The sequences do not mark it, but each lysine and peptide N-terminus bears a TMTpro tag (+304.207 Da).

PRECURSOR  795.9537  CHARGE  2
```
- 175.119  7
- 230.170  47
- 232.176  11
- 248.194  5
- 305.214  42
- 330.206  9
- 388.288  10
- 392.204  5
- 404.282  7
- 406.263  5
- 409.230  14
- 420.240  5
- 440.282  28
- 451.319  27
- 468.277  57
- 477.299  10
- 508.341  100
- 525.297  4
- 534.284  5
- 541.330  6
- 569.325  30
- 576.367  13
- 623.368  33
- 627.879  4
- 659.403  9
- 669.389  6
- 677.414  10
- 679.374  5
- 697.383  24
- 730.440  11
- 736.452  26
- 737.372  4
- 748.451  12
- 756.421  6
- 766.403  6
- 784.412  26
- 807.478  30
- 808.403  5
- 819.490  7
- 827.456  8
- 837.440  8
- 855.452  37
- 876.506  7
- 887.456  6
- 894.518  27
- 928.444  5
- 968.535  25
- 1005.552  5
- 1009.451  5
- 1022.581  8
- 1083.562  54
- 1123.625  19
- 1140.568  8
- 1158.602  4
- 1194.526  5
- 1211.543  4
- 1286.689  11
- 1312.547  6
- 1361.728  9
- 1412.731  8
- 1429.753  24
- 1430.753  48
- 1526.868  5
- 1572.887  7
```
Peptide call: YTQSALN(deam)GK
Assignment confidence: 99%
Runners-up: nothing close
Calculated monoisotopic mass: 1589.8910 Da
Mass error: +1.1 ppm
Backbone bonds with an ion: 8 of 8
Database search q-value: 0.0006
Protein's organism: Mus musculus
Residues whose order the peaks leave open: none
Peak assignments: y1+ = 451.319; y2+ = 508.341; y3+ = 623.368; y4+ = 736.452; y6+ = 894.518; y7+ = 1022.581; y8+ = 1123.625; b1+ = 468.277; b2+ = 569.325; b3+ = 697.383; b4+ = 784.412; b5+ = 855.452; b6+ = 968.535; b7+ = 1083.562; y6-H2O+ = 876.506; y7-NH3+ = 1005.552; b3-H2O+ = 679.374; b4-H2O+ = 766.403; b5-H2O+ = 837.440; a1+ = 440.282; a2+ = 541.330; a3+ = 669.389; a4+ = 756.421; a5+ = 827.456; intact tag = 305.214

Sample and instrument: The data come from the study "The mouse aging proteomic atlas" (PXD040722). Sampled organism(s): Mus musculus. Sample details: strain: C57BL/6J; genotype: wild type; mixed in run: ages 6, 15, 24 and 30 months. The protease here was trypsin. MS instrument: Orbitrap Fusion Lumos.